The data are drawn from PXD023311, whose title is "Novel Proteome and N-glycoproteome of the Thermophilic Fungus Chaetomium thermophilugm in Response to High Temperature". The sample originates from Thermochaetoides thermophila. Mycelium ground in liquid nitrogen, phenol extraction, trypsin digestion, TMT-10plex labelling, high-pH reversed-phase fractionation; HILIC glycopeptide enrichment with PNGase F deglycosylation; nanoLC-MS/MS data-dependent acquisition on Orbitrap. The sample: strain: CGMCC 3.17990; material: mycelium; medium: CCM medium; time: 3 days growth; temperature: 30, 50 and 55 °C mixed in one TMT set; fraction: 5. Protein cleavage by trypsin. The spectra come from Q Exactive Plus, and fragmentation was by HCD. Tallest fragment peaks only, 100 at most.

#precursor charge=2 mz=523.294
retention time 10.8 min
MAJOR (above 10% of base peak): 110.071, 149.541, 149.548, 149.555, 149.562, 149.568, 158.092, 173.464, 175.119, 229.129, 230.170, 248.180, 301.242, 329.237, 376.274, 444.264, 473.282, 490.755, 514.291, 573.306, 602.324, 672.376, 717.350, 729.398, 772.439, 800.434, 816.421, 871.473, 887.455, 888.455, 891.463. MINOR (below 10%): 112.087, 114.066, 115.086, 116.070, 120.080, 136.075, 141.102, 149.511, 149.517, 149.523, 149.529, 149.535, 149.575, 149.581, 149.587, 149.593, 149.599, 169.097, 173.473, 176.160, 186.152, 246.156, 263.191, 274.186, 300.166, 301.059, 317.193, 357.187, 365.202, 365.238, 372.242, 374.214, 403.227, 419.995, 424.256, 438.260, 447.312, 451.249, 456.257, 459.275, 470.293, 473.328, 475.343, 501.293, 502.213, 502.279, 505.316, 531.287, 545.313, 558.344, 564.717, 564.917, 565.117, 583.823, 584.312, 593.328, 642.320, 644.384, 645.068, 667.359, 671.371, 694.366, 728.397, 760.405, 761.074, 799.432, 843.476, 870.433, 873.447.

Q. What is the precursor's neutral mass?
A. 1044.573 Da, calculated as (m/z − 1.00728) × 2.

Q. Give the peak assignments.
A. y1 at 175.119, intact tag at 230.170, b6 at 800.434, b5 at 729.398, y6 at 602.324, b3 at 573.306, b2 at 444.264, y7 at 717.350, y5 at 473.282, b7 at 871.473, y2-NH3 at 229.129, y1-NH3 at 158.092, p-H2O²⁺ at 514.291, b4 at 672.376, a6 at 772.439, b1 at 329.237, a1 at 301.242, y4-NH3 at 357.187, a3 at 545.313, a4 at 644.384, a7 at 843.476, imm. R-NH3 at 112.087, y4 at 374.214, y3-NH3 at 300.166, y5-NH3 at 456.257, y2 at 246.156, y3 at 317.193, y6-H2O at 584.312

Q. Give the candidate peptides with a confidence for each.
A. [+229.1629]-VDEVGAAR
Chance of being right: 99%

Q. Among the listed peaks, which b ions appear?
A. b1, b2, b3, b4, b5, b6 and b7.

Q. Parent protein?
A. Guanine nucleotide-binding protein alpha-like protein (CTHT_0062580, G0SE63, Chaetomium thermophilum), residues 10 to 17.

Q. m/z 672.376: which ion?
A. m/z 672.376 is labelled b4, which refers to the first 4 residues (VDEV), charge 1+.

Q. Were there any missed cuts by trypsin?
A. There are none.